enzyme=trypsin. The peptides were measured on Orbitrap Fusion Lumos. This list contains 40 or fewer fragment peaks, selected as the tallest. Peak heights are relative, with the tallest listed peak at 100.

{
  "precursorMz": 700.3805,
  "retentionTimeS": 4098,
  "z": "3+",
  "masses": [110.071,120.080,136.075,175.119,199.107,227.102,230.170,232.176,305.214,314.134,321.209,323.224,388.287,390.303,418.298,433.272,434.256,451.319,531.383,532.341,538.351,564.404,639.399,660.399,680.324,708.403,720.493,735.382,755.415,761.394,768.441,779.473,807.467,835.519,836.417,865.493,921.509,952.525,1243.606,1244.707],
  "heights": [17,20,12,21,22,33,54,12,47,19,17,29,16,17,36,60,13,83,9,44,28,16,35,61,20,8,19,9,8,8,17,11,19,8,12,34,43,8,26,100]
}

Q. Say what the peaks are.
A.
451.32  y1
538.35  y2
639.40  y3
768.44  y4
865.49  y5
952.53  y6
433.27  b1
532.34  b2
660.40  b3
807.47  b4
921.51  b5
779.47  a4
199.11  internal-PE-CO
227.10  internal-PE
314.13  internal-PES
120.08  immonium F
305.21  tag ion

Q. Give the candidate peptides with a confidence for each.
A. (tmtpro)-QVQFNPESPETSK(tmtpro) (confidence 0.99)

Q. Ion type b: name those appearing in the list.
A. b1, b2, b3, b4 and b5.